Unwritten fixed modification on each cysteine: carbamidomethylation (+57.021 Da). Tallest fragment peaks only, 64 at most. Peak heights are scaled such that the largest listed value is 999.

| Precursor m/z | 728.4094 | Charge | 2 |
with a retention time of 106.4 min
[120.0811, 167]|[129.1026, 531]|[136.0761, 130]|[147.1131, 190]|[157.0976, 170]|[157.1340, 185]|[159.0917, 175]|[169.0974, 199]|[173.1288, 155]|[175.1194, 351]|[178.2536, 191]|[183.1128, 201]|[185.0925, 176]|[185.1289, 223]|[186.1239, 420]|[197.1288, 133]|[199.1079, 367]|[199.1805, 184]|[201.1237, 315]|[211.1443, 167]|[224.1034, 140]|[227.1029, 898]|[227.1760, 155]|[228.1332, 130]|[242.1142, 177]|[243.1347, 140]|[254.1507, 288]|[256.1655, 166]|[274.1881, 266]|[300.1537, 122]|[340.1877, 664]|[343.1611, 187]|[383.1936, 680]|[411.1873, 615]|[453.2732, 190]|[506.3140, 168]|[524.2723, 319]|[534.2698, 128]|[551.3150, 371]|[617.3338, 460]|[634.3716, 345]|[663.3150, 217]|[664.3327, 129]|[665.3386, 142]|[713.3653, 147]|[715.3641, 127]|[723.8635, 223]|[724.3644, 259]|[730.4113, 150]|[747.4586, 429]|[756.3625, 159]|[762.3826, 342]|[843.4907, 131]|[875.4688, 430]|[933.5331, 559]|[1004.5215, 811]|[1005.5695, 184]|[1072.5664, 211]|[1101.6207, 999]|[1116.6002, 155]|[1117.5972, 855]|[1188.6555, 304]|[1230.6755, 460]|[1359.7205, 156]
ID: IGPSPAWLQAFLR 99%
PTMs: none
Monoisotopic mass: 1454.8034 Da
Explained intensity: 27%
Cleavages seen: 7 of 12
Measured neutral mass: 1454.804 Da
Stretches of unproven order: I1-P3, P5-A6, A10-L12
Ion assignments: 120.0811 = imm F; 159.0917 = imm W; 175.1194 = y1; 224.1034 = internal GPS-H2O; 242.1142 = internal GPS; 506.3140 = y4; 551.3150 = y9²⁺; 634.3716 = y5; 747.4586 = y6; 933.5331 = y7; 1004.5215 = b10-NH3; 1101.6207 = y9; 1188.6555 = y10

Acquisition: Organism(s): Moorella thermoacetica ATCC 39073. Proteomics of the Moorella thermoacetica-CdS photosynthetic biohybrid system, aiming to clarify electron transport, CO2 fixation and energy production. The sample: strain: ATCC 39073. enzyme=trypsin. Data were collected with HCD fragmentation on Orbitrap Fusion Lumos.